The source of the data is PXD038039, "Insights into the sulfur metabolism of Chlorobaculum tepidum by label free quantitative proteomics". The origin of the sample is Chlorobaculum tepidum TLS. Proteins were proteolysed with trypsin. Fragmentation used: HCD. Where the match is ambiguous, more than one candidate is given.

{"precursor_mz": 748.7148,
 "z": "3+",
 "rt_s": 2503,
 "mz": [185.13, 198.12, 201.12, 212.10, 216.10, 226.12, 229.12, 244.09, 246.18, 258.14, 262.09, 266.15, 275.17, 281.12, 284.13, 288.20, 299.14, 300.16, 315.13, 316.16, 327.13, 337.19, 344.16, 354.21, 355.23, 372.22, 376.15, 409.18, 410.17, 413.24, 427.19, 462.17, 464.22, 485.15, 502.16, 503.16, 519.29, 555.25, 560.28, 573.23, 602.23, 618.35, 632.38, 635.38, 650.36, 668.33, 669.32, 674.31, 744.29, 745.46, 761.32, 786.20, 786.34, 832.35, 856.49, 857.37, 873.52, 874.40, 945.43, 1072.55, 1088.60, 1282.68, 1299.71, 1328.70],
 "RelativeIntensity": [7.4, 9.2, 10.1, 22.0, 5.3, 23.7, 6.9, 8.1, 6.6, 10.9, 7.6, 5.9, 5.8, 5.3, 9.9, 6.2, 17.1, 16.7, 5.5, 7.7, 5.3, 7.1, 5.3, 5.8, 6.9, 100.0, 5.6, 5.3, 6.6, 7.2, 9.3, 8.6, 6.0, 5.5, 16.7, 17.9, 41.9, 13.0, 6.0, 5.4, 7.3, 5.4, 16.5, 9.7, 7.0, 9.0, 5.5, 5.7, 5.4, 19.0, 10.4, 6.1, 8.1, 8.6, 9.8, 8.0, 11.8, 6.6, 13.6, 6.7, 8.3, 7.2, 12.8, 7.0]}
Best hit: AIDIM[Oxidation]NEAAPNSQQLLFPQK (0.99)
Chemical formula: C98H158N26O32S
Matched intensity: 74%
Bonds covered: 14 of 19
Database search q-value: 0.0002
Protein match: DNA mismatch repair protein MutL (mutL, Q8KAX3)
Residues: 473-492
Organism: Chlorobaculum tepidum
Neutral mass: 2243.123 Da
Order not fixed by the main ion series: A1-I2, E7-A8, P10-N11, S12-Q13, Q19-K20
Peak assignments:
275.17	y2 +QK
372.22	y3 +P
519.29	y4 +F
632.38	y5 +L
745.46	y6 +L
873.52	y7 +Q
1088.60	y9 +SQ
1299.71	y11 +PN
650.36	y11²⁺
185.13	b2 +AI
300.16	b3 +D
413.24	b4 +I
560.28	b5 +M[Oxidation]
674.31	b6 +N
874.40	b8 +EA
945.43	b9 +A
258.14	y2-NH3
354.21	y3-H2O
856.49	y7-NH3
1282.68	y11-NH3
786.34	b7-NH3
857.37	b8-NH3
198.12	int(PQ-CO)
201.12	int(ID-CO)
212.10	int(PN)
216.10	int(SQ)
226.12	int(PQ)
229.12	int(ID)
244.09	int(NE)
262.09	int(M[Oxidation]N)
281.12	int(PNS-H2O)
299.14	int(PNS)
315.13	int(NEA)
344.16	int(SQQ)
355.23	int(QLL)
376.15	int(DIM[Oxidation])
427.19	int(PNSQ)
462.17	int(M[Oxidation]NEA)
555.25	int(PNSQQ)
668.33	int(PNSQQL)